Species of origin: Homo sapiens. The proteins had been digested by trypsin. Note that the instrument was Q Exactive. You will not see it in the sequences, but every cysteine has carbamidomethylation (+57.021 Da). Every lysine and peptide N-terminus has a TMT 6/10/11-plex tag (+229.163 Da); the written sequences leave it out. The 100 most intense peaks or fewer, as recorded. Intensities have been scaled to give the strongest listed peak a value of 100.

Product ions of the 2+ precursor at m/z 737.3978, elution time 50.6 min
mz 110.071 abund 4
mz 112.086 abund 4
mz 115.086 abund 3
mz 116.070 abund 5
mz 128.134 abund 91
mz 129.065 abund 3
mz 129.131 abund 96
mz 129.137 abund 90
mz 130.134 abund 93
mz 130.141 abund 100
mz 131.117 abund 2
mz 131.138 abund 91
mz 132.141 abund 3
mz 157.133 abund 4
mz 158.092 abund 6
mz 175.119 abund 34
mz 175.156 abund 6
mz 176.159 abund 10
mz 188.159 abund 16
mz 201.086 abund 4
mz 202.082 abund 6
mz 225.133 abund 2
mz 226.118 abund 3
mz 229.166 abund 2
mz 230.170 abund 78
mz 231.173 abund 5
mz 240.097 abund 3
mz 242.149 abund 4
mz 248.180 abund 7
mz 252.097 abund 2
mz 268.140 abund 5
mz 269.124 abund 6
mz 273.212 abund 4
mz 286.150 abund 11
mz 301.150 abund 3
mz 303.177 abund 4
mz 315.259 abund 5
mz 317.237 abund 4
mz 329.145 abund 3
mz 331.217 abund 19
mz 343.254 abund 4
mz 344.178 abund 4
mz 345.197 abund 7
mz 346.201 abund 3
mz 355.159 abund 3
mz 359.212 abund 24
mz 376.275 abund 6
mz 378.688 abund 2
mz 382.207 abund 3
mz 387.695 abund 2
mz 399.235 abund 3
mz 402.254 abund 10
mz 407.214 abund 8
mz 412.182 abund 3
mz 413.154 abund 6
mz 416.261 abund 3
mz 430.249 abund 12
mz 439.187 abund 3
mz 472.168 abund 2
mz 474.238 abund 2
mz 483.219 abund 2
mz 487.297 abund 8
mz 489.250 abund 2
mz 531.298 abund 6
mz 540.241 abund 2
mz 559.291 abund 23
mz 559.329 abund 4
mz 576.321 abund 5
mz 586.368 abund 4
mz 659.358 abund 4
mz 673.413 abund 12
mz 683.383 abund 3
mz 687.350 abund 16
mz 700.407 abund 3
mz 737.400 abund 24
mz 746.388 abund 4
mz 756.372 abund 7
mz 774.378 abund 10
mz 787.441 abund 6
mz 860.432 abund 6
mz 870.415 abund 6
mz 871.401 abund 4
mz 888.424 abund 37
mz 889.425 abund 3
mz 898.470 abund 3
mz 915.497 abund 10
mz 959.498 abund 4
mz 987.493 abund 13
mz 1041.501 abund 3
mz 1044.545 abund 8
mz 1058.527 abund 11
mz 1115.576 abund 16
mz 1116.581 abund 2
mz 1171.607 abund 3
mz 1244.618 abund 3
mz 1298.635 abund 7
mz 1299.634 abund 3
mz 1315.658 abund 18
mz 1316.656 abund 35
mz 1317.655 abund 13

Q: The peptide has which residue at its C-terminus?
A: R = arginine.

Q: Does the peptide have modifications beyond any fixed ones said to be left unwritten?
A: No, there is none to report.

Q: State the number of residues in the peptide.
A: It has 11 residues.

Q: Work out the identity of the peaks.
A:
- 175.119: y1
- 303.177: y2
- 416.261: y3
- 487.297: y4
- 586.368: y5
- 700.407: y6
- 787.441: y7
- 915.497: y8
- 1044.545: y9
- 1115.576: y10
- 359.212: b1
- 430.249: b2
- 559.291: b3
- 687.350: b4
- 774.378: b5
- 888.424: b6
- 987.493: b7
- 1058.527: b8
- 1171.607: b9
- 158.092: y1-NH3
- 286.150: y2-NH3
- 399.235: y3-NH3
- 683.383: y6-NH3
- 898.470: y8-NH3
- 756.372: b5-H2O
- 870.415: b6-H2O
- 871.401: b6-NH3
- 1041.501: b8-NH3
- 331.217: a1
- 402.254: a2
- 531.298: a3
- 659.358: a4
- 746.388: a5
- 860.432: a6
- 959.498: a7
- 737.400: p++
- 201.086: internal-AE
- 202.082: internal-SN
- 242.149: internal-LQ
- 301.150: internal-SNV
- 329.145: internal-AEQ
- 112.086: immonium R-NH3
- 230.170: tag ion
- 128.134: tag reporter
- 129.131: tag reporter
- 129.137: tag reporter
- 130.134: tag reporter
- 130.141: tag reporter
- 131.138: tag reporter
- 132.141: tag reporter 13C
- 231.173: tag ion 13C
- 889.425: b6 13C
- 1116.581: y10 13C

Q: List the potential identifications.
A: {"EAEQSNVALQR": 0.99}